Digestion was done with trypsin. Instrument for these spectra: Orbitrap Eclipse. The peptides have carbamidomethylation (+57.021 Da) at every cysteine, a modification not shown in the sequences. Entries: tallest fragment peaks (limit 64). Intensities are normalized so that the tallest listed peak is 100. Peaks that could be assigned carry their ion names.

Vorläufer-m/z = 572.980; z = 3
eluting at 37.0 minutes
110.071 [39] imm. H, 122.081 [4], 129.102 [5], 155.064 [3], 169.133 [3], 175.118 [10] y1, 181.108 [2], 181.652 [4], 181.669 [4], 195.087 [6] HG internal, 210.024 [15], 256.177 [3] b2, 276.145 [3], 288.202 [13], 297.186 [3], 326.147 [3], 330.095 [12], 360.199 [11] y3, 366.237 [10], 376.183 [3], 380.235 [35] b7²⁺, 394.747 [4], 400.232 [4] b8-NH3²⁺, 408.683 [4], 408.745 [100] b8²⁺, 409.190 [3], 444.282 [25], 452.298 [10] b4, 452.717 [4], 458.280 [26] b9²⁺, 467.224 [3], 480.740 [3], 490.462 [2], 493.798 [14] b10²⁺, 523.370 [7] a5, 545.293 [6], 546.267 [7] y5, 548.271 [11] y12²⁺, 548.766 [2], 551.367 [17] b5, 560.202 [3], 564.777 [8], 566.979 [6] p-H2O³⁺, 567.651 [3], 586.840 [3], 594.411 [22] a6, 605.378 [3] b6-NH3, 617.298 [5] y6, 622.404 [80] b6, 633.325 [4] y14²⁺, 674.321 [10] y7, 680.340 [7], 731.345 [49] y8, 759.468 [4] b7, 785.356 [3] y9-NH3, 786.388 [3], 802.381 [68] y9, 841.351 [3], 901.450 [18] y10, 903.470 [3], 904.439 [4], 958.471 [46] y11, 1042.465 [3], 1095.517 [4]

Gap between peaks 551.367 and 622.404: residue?
The gap amounts to 71.037; the matching residue is alanine (A) at residue mass 71.037.

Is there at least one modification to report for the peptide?
No.

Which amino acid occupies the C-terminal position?
The residue is arginine (R).

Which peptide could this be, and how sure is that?
- RVPVVAHGVAGGAGEGQR [0.99]

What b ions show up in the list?
b2, b4, b5, b6, b7, b8, b9 and b10.

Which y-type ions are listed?
y1, y3, y5, y6, y7, y8, y9, y10, y11, y12 and y14.

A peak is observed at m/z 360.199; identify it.
m/z 360.199 is identified as y3, representing the last 3 residues (GQR), charge 1+.

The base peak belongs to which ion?
What appears at m/z 408.745 is b8²⁺, namely the first 8 residues (RVPVVAHG), charge 2+.